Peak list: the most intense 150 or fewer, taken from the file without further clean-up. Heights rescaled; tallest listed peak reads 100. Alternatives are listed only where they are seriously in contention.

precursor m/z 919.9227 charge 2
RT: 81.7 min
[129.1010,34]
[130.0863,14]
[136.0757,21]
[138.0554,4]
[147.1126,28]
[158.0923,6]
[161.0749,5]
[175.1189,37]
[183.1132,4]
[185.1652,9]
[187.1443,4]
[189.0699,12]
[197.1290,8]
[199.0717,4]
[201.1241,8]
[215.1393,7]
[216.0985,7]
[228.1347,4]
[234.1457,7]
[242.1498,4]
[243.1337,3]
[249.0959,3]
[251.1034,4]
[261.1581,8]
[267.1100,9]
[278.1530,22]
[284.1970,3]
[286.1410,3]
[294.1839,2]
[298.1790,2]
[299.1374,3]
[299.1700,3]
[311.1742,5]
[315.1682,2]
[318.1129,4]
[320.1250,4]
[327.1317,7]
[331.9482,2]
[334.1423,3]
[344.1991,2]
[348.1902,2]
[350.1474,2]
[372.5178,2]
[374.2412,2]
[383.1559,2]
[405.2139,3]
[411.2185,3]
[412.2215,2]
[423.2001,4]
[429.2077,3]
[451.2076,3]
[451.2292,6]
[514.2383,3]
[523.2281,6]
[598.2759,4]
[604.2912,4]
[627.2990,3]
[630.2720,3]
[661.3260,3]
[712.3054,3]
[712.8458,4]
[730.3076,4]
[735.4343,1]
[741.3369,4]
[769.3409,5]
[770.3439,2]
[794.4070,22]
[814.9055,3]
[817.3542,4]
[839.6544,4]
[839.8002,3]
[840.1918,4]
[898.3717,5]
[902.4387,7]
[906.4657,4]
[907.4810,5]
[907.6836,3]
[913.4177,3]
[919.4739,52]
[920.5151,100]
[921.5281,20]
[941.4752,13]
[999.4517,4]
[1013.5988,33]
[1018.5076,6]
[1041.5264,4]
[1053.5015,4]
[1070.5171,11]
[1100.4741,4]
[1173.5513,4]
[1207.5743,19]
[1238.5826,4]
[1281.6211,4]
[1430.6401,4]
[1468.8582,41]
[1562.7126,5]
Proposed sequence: GMESAGVHETTFNSIMK
Confidence: 99%
Modified residues: none
Elemental formula: C77H123N21O27S2
Calculated mass: 1837.8339 Da
Mass error: -1.6 ppm
Backbone bonds with an ion: 8 of 16
Observed mass: 1837.831 Da
Order not fixed by the main ion series: G1-M2, S4-V7, F12-I15
Peak identities: y1 147.1126 | y2 278.1530 | y8 941.4752 | y9 1070.5171 | y10 1207.5743 | y10(2+) 604.2912 | b2 189.0699 | b3 318.1129 | b9 898.3717 | b11 1100.4741 | y1-18 129.1010 | y1-17 130.0863 | a2 161.0749 | internal SAG 216.0985 | internal AGV 228.1347 | internal NSI 315.1682 | internal GVHE 423.2001

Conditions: The sample was taken from Schistosoma mansoni. The sample: material: male posterior third (back end); time: adult, 45 days after mouse infection; sex: male. The peptides come from proteins digested with trypsin.